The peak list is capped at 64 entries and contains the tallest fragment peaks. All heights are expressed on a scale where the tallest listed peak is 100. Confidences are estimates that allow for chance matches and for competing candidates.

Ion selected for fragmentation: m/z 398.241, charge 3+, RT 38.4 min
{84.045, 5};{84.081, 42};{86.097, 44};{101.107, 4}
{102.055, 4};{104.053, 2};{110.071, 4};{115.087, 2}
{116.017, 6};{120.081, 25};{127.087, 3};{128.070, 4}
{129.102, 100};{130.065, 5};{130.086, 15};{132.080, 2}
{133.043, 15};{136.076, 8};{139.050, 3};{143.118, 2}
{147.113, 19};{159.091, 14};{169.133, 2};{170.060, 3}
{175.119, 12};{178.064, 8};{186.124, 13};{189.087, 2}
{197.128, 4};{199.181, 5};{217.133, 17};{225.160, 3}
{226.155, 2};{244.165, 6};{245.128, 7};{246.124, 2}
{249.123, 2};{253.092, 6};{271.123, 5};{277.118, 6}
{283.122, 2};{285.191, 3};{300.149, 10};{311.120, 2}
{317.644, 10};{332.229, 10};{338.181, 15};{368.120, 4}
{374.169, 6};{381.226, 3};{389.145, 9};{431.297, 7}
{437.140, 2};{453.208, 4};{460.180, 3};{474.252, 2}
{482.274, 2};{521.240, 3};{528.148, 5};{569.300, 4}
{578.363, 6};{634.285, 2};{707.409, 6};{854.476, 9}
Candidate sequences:
* LKPFEFVGKK (prob. 99%)
Modifications: none
Chemical formula: C59H93N13O13
Matched intensity: 56%
Bonds covered: 6 of 9
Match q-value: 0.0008
Precursor neutral mass: 1191.701 Da
Order not shown by the fragments: L1-P3, G8-K9
Interpreted peaks:
ion	m/z
imm(E-H2O)	84.045
imm(K-NH3)	84.081
imm(L/I)	86.097
imm(K)	101.107
imm(E)	102.055
imm(F)	120.081
y1-H2O	129.102
y1-NH3	130.086
y1	147.113
b2-NH3	225.160
internal VGK	285.191
y3	332.229
internal PFE	374.169
y4	431.297
internal PFEF	521.240
y5	578.363
y6	707.409
y7	854.476

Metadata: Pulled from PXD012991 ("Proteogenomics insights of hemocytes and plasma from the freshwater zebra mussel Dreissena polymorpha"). Sample organism: Dreissena polymorpha. Enzymatic digestion was performed using trypsin. Spectra were acquired on Q Exactive.